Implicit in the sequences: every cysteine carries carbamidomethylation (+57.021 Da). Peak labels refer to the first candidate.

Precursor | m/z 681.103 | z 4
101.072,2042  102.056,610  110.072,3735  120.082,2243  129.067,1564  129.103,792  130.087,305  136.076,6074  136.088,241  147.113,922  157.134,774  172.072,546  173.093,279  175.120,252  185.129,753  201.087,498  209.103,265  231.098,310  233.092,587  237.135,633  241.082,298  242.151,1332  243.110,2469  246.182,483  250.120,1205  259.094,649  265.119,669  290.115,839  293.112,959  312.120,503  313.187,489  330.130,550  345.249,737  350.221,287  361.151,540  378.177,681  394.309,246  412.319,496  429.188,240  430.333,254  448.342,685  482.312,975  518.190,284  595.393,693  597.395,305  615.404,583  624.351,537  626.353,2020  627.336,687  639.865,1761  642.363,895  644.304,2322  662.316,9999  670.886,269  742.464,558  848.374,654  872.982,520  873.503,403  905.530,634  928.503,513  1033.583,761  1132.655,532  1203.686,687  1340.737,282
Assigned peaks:
- 147.113: y1 +K
- 246.182: y2 +V
- 345.249: y3 +V
- 482.312: y4 +H
- 595.393: y5 +L
- 742.464: y6 +F
- 905.530: y7 +Y
- 1033.583: y8 +Q
- 1132.655: y9 +V
- 1203.686: y10 +A
- 1340.737: y11 +H
- 670.886: y11²⁺
- 872.982: y14²⁺ +LYQ
- 129.067: b2 +AG
- 243.110: b3 +N
- 848.374: b8
- 129.103: y1-H2O
- 130.087: y1-NH3
- 928.503: y15-NH3²⁺
- 518.190: b5-NH3
- 101.072: a2
- 157.134: AL-CO internal
- 172.072: GN internal
- 173.093: EA-CO internal
- 185.129: AL internal
- 201.087: EA internal
- 209.103: HA internal
- 231.098: EE-CO internal
- 237.135: HV internal
- 241.082: EE-H2O internal
- 242.151: LQ internal
- 259.094: EE internal
- 265.119: YE-CO internal
- 293.112: YE internal
- 312.120: EEA-H2O internal
- 313.187: ALQ internal
- 330.130: EEA internal
- 350.221: LHV internal
- 429.188: YQH internal
- 102.056: Imm-E
- 110.072: Imm-H
- 120.082: Imm-F
- 136.076: Imm-Y
First choice: AGNYEEALQLYQHAVQYFLHVVK as its M+1 isotope
Chance of being right: 0.90
Mods: none
Molecular formula: C127H186N32O35
Calculated mass: 2719.3758 Da
Explained intensity: 61%
Protein's organism: Homo sapiens

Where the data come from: Organism: Homo sapiens. The sample: material: colon tissue; method: LC-MS/MS, Q Exactive HF. Digestion enzyme: trypsin. Fragmentation used: HCD.